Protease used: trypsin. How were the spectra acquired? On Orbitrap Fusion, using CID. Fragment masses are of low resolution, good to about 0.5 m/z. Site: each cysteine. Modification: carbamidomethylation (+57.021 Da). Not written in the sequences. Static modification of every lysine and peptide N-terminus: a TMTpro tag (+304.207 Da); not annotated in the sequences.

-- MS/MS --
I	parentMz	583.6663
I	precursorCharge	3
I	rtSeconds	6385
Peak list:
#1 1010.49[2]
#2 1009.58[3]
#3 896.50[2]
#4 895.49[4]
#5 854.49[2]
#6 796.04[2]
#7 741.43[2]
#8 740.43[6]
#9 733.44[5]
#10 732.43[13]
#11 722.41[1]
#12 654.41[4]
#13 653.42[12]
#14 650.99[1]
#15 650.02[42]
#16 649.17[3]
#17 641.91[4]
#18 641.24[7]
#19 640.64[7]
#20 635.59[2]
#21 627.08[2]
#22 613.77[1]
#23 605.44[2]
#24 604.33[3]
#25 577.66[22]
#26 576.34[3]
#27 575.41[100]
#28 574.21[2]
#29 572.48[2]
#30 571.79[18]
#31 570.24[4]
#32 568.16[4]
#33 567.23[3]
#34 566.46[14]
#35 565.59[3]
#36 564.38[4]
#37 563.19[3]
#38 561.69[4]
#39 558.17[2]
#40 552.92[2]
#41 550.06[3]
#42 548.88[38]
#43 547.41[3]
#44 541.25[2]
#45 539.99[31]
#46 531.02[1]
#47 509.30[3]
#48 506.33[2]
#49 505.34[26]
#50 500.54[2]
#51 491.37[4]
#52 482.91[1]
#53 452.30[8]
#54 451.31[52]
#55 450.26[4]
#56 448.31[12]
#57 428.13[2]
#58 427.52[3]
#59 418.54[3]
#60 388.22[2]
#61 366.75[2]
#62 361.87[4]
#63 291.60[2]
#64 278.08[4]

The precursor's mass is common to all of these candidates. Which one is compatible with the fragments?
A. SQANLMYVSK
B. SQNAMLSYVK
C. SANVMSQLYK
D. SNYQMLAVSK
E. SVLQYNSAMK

E, which is SVLQYNSAMK.

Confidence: 99%
Assigned peaks: 448.31 b5^2+ | 451.31 y1 | 452.30 y1 isotope | 491.37 b2 | 505.34 b6^2+ | 509.30 y6^2+ | 539.99 b7-H2O^2+ | 548.88 b7^2+ | 575.41 b8-H2O^2+ | 577.66 precursor-H2O^3+ | 604.33 b3 | 650.02 b9^2+ | 653.42 y3 | 654.41 y3 isotope | 732.43 b4 | 733.44 b4 isotope | 740.43 y4 | 741.43 y4 isotope | 854.49 y5 | 895.49 b5 | 896.50 b5 isotope | 1009.58 b6 | 1010.49 b6 isotope